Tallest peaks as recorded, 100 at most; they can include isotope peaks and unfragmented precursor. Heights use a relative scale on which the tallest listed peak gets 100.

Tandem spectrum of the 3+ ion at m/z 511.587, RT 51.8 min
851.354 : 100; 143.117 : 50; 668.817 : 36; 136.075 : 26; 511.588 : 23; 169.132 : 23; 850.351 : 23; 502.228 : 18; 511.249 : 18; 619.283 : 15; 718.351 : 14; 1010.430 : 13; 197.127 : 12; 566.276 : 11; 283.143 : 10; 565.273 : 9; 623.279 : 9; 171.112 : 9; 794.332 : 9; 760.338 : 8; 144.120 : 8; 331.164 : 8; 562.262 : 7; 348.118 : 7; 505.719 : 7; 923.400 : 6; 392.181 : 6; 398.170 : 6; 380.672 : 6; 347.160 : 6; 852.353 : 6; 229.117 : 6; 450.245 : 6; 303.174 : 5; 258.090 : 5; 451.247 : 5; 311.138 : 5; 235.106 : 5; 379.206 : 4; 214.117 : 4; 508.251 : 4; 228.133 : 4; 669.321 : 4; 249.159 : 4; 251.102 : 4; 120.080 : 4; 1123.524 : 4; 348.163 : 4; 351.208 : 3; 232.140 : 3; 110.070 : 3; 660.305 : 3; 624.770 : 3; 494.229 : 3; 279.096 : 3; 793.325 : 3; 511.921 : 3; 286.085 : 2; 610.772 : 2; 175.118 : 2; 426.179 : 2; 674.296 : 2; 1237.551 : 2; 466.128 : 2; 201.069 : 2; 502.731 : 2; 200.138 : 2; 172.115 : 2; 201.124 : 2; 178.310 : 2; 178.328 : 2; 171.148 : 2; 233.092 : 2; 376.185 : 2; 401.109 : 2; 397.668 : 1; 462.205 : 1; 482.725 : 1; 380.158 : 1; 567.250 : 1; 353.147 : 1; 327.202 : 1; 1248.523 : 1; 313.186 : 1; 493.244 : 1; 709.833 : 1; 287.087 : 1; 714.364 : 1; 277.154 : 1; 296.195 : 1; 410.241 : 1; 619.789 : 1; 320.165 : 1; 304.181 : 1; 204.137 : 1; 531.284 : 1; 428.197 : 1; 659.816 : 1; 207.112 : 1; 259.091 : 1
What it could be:
#1 PVVNLSYHDEFGR	99%
Mods: none | Intensity explained: 38% | Bond coverage: 12 of 12 | Observed mass: 1531.739 Da | Stretches of unproven order: none
Peak labels: 668.817 -> y11(2+); 136.075 -> imm Y; 511.588 -> precursor(3+); 169.132 -> a2; 619.283 -> y10(2+); 718.351 -> y12(2+); 1010.430 -> y8; 197.127 -> b2; 623.279 -> y5; 760.338 -> y6; 562.262 -> y9(2+); 505.719 -> y8(2+); 923.400 -> y7; 380.672 -> y6(2+); 379.206 -> y3; 508.251 -> y4; 669.321 -> y11(2+) iso1; 120.080 -> imm F; 1123.524 -> y9; 232.140 -> y2; 110.070 -> imm H; 660.305 -> y11-NH3(2+); 511.921 -> precursor(3+) iso1; 610.772 -> y10-NH3(2+); 175.118 -> y1; 1237.551 -> y10; 462.205 -> y7(2+); 327.202 -> int VNL; 313.186 -> int VVN; 709.833 -> y12-NH3(2+); 296.195 -> b3; 410.241 -> b4; 619.789 -> y10(2+) iso1; 659.816 -> y11-H2O(2+)

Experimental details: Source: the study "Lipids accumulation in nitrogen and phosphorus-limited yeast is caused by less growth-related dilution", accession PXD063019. The study's record names Yarrowia lipolytica and Rhodotorula toruloides. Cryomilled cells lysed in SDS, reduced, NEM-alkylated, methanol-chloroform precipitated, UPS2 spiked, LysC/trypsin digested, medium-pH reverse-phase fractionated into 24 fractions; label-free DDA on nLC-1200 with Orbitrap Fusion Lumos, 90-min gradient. Recorded for this sample: strain: IFO0880; material: cells; method: label-free data-dependent acquisition, Orbitrap Fusion Lumos. Proteolytic enzyme: trypsin. Peptides were fragmented with HCD.